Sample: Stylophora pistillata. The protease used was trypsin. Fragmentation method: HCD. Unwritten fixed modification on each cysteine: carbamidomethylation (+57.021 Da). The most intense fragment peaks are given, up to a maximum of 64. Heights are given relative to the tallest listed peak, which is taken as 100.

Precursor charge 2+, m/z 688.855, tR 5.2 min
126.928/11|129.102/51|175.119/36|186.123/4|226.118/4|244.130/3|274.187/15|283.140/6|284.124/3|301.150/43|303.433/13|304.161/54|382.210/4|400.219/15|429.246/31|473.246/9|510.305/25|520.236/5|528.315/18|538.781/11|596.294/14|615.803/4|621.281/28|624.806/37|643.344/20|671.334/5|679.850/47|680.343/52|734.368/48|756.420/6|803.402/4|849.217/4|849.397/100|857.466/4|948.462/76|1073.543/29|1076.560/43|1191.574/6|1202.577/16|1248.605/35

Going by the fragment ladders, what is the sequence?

The precursor sits at m/z 688.855 with charge 2+, so the neutral mass is 1375.695 Da.

y series, C-terminal end first, starting from the mass of water plus a proton (19.018):
y1 175.119: +156.101 = R
y2 304.161: +129.042 = E
y4 520.236: +216.075 = tentatively D + T, or E + S, order unknown
y5 621.281: +101.045 = T
y6 734.368: +113.087 = L/I
y7 849.397: +115.029 = D
y8 948.462: +99.065 = V
y9 1076.560: +128.098 = K
y10 1191.574: +115.014 = D
y11 1248.605: +57.031 = G
Between the last y ion and the whole peptide (MH+): 128.10 = K

b ions: N-terminus first, starting mass one proton (1.007):
b2 186.123: +185.116 = tentatively G + K, order unknown
b3 301.150: +115.027 = D
b4 429.246: +128.096 = K
b5 528.315: +99.069 = V
b6 643.344: +115.029 = D
b7 756.420: +113.076 = L/I
b8 857.466: +101.046 = T
b10 1073.543: +216.077 = tentatively D + T, or E + S, order unknown
b11 1202.577: +129.034 = E
Remaining mass between the last b ion and MH+ - H2O: 156.12 = R

Reading, N- to C-terminus: KGDKVDLT[216.077 Da]ER (unresolved stretches are given as masses). L is written for L/I.

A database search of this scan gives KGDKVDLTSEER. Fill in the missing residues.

216.077 Da is SE, whose residues add up to 216.075.
The whole peptide comes to 1375.694 Da, against 1375.695 measured.

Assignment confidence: 99%
Identified fragments:
849.397: y7
948.462: y8
304.161: y2
680.343: prec-NH3^2+
734.368: y6
679.850: prec-H2O^2+
1076.560: y9
301.150: b3
624.806: y11^2+
175.119: y1
1248.605: y11
429.246: b4
1073.543: b10
621.281: y5
510.305: b5-H2O
643.344: b6
528.315: b5
1202.577: b11
400.219: int GDKV
596.294: y10^2+
538.781: y9^2+
283.140: b3-H2O
1191.574: y10
756.420: b7
520.236: y4
186.123: b2
857.466: b8
615.803: y11-H2O^2+
284.124: b3-NH3
244.130: int DK